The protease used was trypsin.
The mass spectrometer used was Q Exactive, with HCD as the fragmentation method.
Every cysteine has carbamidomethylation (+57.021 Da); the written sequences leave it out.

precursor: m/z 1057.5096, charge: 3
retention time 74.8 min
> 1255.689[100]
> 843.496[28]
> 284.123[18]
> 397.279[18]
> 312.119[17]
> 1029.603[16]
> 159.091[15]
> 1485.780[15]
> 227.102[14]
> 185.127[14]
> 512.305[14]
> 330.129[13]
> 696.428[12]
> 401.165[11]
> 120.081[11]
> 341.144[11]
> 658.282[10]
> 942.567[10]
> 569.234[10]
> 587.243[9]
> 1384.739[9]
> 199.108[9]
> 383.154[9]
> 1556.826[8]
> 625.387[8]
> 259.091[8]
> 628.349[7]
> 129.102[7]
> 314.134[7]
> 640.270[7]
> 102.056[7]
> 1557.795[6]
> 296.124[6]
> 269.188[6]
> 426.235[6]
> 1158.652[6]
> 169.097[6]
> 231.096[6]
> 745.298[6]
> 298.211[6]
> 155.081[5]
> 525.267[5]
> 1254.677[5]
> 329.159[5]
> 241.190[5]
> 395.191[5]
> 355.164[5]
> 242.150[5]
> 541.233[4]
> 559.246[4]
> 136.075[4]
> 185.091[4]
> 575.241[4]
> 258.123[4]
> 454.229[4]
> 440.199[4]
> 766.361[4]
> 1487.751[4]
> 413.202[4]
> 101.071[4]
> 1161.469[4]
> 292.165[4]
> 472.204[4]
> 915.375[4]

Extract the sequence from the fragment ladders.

The 3+ precursor ion, m/z 1057.5096, has neutral mass 3169.507 Da.

y series | from C-terminus | start H2O + H+ (19.018):
y1 185.127: +166.109 = R(+10.01)
y2 298.211: +113.084 = L/I
y3 397.279: +99.068 = V
y4 512.305: +115.026 = D
y5 625.387: +113.082 = L/I
y6 696.428: +71.041 = A
y7 843.496: +147.068 = F
y8 942.567: +99.071 = V
y9 1029.603: +87.036 = S
y10 1158.652: +129.049 = E
y11 1255.689: +97.037 = P
y12 1384.739: +129.050 = E
y13 1485.780: +101.041 = T
y14 1556.826: +71.046 = A
From the final y ion to the full peptide (MH+): 1613.69 = an open gap

b fragments, read from the N-terminus, starting with one proton (1.007):
b2 259.091: +258.084 = maybe E + E
b3 330.129: +71.038 = A
b4 401.165: +71.036 = A
b5 587.243: +186.078 = W
b6 658.282: +71.039 = A
b? 1161.469: +503.187 = an open gap

Between the cleavages of b 1161.469 and y 1556.826, by the precursor mass: 453.23 = an open gap

Sequence with mass gaps: [258.084 Da]AAWA[503.187 Da][453.23 Da]ATEPESVFALDVLR[Label:13C(6)15N(4)]. Read L as L or I.

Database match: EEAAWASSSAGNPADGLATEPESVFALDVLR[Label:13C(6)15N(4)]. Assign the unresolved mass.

258.084: EE, 258.085 by calculation
503.187: SSSAGN, 503.198 by calculation
453.23: PADGL, 453.222 by calculation
The peptide's calculated mass is 3169.508 Da.

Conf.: 0.99
Peak labels:
y1	185.13
y2	298.21
y3	397.28
y4	512.31
y5	625.39
y6	696.43
y7	843.50
y8	942.57
y9	1029.60
y10	1158.65
y11	1255.69
y11(2+)	628.35
y12	1384.74
y13	1485.78
y14	1556.83
b2	259.09
b3	330.13
b4	401.17
b5	587.24
b6	658.28
b12	1161.47
b3-H2O	312.12
b4-H2O	383.15
b5-H2O	569.23
b6-H2O	640.27
a1	102.06
a2	231.10
internal PA	169.10
internal EP-CO	199.11
internal EP	227.10
internal GLA	242.15
internal AW	258.12
internal PAD	284.12
internal PES-H2O	296.12
internal PES	314.13
internal AAW	329.16
internal PADG	341.14
internal PESV	413.20
internal PADGL	454.23
internal PADGLA	525.27
imm. F	120.08
imm. W	159.09